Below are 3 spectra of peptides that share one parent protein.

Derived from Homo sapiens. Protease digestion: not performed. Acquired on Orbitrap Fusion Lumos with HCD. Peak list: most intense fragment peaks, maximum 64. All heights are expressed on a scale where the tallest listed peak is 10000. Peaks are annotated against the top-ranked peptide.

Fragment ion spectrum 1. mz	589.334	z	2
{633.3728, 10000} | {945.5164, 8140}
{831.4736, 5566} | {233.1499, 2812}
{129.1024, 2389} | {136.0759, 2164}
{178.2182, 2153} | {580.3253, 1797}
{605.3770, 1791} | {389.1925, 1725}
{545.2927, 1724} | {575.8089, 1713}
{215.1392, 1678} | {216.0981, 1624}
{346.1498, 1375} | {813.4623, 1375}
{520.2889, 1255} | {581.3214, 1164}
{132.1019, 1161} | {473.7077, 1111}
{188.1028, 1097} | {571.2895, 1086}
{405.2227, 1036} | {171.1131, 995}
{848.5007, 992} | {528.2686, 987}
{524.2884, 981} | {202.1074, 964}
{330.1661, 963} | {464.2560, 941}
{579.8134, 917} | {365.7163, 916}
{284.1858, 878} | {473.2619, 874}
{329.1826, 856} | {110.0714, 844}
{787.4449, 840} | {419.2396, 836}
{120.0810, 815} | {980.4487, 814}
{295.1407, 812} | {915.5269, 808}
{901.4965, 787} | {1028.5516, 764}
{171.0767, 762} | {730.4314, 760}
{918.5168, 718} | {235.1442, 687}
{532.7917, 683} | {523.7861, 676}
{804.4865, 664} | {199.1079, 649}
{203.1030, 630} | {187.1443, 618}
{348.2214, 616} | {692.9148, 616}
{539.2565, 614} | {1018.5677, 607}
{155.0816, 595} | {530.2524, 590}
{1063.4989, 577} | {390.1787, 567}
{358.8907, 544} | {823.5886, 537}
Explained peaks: 132.1019: y1, 233.1499: y2, 545.2927: y5, 915.5269: y8, 419.2396: b3, 520.2889: b4, 633.3728: b5, 730.4314: b6, 365.7163: b6^2, 831.4736: b7, 945.5164: b8, 473.2619: b8^2, 523.7861: b9^2, 215.1392: y2-18, 329.1826: y3-18, 330.1661: y3-17, 528.2686: y5-17, 813.4623: b7-18, 464.2560: b8-18^2, 1028.5516: b9-18, 235.1442: a2, 605.3770: a5, 580.3253: precursor-18^2, 171.1131: internal PT-28, 188.1028: internal TN-28, 199.1079: internal PT, 216.0981: internal TN, 136.0759: imm Y
Candidates:
- YVRTLPTNTL	99%

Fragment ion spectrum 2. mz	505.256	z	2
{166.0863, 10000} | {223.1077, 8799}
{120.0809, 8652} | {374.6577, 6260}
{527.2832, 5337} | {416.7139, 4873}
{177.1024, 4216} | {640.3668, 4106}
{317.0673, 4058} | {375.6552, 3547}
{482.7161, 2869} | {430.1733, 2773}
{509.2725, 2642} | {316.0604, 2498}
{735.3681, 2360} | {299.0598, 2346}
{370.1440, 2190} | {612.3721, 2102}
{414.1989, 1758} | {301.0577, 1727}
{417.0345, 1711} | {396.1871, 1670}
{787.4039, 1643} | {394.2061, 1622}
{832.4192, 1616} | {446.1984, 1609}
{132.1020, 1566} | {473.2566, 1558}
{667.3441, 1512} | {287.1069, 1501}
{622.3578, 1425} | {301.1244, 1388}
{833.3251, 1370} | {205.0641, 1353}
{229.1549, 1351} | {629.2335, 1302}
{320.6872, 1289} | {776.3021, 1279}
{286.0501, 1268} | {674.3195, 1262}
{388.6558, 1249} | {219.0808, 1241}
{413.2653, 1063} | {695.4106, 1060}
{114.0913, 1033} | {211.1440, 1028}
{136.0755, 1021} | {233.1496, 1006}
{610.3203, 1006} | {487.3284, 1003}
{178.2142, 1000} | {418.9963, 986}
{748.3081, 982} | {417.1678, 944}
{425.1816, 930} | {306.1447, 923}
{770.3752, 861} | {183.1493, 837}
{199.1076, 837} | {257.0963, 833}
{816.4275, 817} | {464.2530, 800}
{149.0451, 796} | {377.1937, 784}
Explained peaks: 166.0863: y1, 223.1077: y2, 370.1440: y3, 211.1440: b2, 527.2832: b5, 640.3668: b6, 787.4039: b7, 306.1447: y3-64, 735.3681: y7-64, 832.4192: y8-64, 509.2725: b5-18, 622.3578: b6-18, 770.3752: b7-17, 183.1493: a2, 612.3721: a6, 473.2566: precursor-64^2, 414.1989: internal PTNT, 674.3195: internal PTNTLM(ox), 120.0809: imm F
Candidates:
- LPTNTLM(ox)GF	99%

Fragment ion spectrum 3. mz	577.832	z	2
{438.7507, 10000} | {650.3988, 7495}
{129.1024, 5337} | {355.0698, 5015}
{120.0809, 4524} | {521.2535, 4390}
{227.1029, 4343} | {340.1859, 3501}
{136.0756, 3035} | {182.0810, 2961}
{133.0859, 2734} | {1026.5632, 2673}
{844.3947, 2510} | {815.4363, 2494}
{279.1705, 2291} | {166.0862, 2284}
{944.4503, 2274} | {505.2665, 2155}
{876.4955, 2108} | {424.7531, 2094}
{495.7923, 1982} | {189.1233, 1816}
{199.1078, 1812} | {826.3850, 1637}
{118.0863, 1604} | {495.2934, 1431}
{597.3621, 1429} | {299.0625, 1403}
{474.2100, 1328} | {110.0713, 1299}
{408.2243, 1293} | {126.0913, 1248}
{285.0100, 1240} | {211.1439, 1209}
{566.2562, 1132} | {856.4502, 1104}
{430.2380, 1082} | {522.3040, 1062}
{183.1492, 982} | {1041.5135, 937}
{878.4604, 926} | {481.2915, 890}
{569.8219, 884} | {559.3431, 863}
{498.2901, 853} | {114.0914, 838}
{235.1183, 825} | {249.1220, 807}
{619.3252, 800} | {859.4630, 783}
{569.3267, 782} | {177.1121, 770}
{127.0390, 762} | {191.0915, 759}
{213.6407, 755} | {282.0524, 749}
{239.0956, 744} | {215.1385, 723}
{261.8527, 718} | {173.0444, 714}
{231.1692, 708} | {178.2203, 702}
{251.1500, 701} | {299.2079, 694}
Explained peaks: 166.0862: y1, 279.1705: y2, 505.2665: y4, 856.4502: y7, 1026.5632: y9, 299.2079: b3, 650.3988: b6, 876.4955: b8, 438.7507: b8^2, 495.2934: b9^2, 859.4630: b8-17, 430.2380: b8-17^2, 340.1859: internal PEL, 110.0713: imm H, 120.0809: imm F
Candidates:
- KGITLHPELF	99%

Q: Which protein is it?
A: Long-chain-fatty-acid--CoA ligase 1 (ACSL1, P33121).

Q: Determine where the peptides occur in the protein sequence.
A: YVRTLPTNTL (21-30), LPTNTLMGF (25-33), KGITLHPELF (654-663).

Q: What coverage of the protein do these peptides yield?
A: covered=23; length=698 residues; coverage=3%